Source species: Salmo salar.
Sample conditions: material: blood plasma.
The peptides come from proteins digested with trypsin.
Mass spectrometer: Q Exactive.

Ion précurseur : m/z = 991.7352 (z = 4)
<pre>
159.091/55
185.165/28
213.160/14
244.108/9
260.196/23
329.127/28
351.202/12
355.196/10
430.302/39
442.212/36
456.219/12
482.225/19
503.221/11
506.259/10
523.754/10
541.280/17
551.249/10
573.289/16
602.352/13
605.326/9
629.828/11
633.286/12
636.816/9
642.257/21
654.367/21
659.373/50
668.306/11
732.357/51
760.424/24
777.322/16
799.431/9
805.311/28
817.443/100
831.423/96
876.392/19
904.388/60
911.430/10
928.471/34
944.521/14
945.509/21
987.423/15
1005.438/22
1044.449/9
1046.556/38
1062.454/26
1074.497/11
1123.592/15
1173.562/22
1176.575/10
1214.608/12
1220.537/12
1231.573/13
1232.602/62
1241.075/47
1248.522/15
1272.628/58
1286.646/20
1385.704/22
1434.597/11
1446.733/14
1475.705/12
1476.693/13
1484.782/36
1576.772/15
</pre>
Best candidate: VLPAC[+57.0215]LPEKDYVVPPGTEC[+57.0215]YVTGWGETQGTGGDGLLK
Chance of being right: 0.99
Modified residues: carbamidomethylation on C5 and carbamidomethylation on C19; Calculated mass: 3962.9070 Da; Explained intensity: 67%; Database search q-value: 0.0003; Protein's organism: Salmo salar; Neutral mass: 3962.912 Da
Matched peaks:
<pre>
159.091/55 = immonium W
185.165/28 = a2
213.160/14 = b2
244.108/9 = internal GW
260.196/23 = y2
329.127/28 = internal PAC[+57.0215]
351.202/12 = internal VPPG
355.196/10 = internal PEK
430.302/39 = y4
442.212/36 = internal LPAC[+57.0215]
456.219/12 = unassigned
482.225/19 = internal PPGTE
503.221/11 = unassigned
506.259/10 = internal KDYV
523.754/10 = unassigned
541.280/17 = b5
551.249/10 = unassigned
573.289/16 = unassigned
602.352/13 = y6
605.326/9 = unassigned
629.828/11 = unassigned
633.286/12 = internal PEKDY
636.816/9 = unassigned
642.257/21 = internal PPGTEC[+57.0215]
654.367/21 = b6
659.373/50 = y7
668.306/11 = internal PAC[+57.0215]LPE
732.357/51 = internal PEKDYV
760.424/24 = y8
777.322/16 = unassigned
799.431/9 = y9-H2O
805.311/28 = unassigned
817.443/100 = y9
831.423/96 = b15-NH3 2+
876.392/19 = unassigned
904.388/60 = unassigned
911.430/10 = y18-NH3 2+
928.471/34 = y10-NH3
944.521/14 = unassigned
945.509/21 = y10
987.423/15 = unassigned
1005.438/22 = unassigned
1044.449/9 = unassigned
1046.556/38 = y11
1062.454/26 = unassigned
1074.497/11 = unassigned
1123.592/15 = b10
1173.562/22 = unassigned
1176.575/10 = unassigned
1214.608/12 = y13-H2O
1220.537/12 = unassigned
1231.573/13 = y24-H2O 2+
1232.602/62 = y13
1241.075/47 = unassigned
1248.522/15 = unassigned
1272.628/58 = unassigned
1286.646/20 = b11
1385.704/22 = b12
1434.597/11 = unassigned
1446.733/14 = unassigned
1475.705/12 = y15
1476.693/13 = unassigned
1484.782/36 = b13
1576.772/15 = y16
</pre>